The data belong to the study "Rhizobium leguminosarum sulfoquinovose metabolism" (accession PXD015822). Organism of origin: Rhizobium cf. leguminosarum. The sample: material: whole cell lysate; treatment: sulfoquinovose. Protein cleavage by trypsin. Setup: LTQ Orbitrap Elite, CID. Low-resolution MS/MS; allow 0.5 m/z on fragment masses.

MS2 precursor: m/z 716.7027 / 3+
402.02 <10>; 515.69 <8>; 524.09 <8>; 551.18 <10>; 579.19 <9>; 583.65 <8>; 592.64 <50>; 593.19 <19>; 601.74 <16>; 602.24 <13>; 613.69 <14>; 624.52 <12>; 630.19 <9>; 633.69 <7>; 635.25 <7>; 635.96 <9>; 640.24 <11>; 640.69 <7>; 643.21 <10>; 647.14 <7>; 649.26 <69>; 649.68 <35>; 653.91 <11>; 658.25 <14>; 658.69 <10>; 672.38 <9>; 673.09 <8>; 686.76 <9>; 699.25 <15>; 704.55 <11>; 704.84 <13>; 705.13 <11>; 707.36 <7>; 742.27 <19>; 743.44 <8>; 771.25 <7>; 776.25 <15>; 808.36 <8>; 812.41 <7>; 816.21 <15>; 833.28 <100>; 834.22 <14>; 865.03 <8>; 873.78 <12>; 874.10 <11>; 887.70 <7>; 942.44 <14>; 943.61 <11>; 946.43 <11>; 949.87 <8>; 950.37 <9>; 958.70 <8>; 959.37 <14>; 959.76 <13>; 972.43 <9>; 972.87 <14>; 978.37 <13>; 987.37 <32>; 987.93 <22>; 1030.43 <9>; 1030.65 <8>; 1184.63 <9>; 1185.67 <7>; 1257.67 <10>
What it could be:
#1 SVSDTIKDAIATIGENMNLR	90%
Modifications: none
Calculated monoisotopic mass: 2147.0892 Da
Precursor mass error: -1.4 ppm
Neutral mass: 2147.086 Da
Order taken from the database: S1-I10, A11-T12, N18-L19
Annotated peaks: [(647.14, "y5+"), (776.25, "y6+"), (833.28, "y7+"), (946.43, "y8+"), (1030.65, "b10+"), (515.69, "b10++"), (601.74, "b12++"), (658.25, "b13++"), (686.76, "b14++"), (808.36, "b16++"), (874.10, "b17++"), (987.37, "b19++"), (1184.63, "b12-H2O+"), (649.68, "b13-H2O++"), (865.03, "b17-H2O++"), (834.22, "y7+ iso1"), (1185.67, "b12-H2O+ iso1")]